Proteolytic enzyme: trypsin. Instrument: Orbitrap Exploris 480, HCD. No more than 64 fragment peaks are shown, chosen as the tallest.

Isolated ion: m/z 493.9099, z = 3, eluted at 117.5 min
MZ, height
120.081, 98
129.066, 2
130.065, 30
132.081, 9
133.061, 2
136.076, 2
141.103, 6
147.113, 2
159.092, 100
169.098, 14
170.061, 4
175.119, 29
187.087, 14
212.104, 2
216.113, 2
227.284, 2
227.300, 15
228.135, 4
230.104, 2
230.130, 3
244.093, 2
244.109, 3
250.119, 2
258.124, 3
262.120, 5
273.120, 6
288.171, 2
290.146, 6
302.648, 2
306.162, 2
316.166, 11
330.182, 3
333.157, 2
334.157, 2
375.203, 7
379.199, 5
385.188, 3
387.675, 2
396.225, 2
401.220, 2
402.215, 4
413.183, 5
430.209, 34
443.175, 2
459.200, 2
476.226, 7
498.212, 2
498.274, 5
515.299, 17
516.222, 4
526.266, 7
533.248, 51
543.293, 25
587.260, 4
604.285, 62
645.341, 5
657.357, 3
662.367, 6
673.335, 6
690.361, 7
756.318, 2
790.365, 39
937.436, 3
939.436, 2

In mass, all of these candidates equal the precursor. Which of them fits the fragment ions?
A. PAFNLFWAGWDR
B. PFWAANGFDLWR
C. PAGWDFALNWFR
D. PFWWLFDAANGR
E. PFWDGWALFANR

A - PAFNLFWAGWDR. b and y ions matched to peaks: 13 for A, 1 for B, 2 for C, 1 for D and 1 for E.

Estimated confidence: high, 99%
Peak annotations: 120.081 -> immonium F, 129.066 -> int(AG), 141.103 -> a2, 159.092 -> immonium W, 169.098 -> b2, 175.119 -> y1, 216.113 -> int(GW-CO), 228.135 -> int(NL), 230.104 -> y3-NH3^2, 244.109 -> int(GW), 258.124 -> y4-H2O^2, 262.120 -> int(FN), 273.120 -> y2-NH3, 288.171 -> a3, 290.146 -> y2, 302.648 -> y5^2, 306.162 -> int(FW-CO), 316.166 -> b3, 333.157 -> int(AFN), 334.157 -> int(FW), 375.203 -> int(FNL), 402.215 -> a4, 413.183 -> b4-NH3, 430.209 -> b4, 459.200 -> y3-NH3, 476.226 -> y3, 515.299 -> a5, 516.222 -> y4-NH3, 526.266 -> b5-NH3, 533.248 -> y4, 543.293 -> b5, 587.260 -> y5-NH3, 604.285 -> y5, 662.367 -> a6, 673.335 -> b6-NH3, 690.361 -> b6, 790.365 -> y6, 937.436 -> y7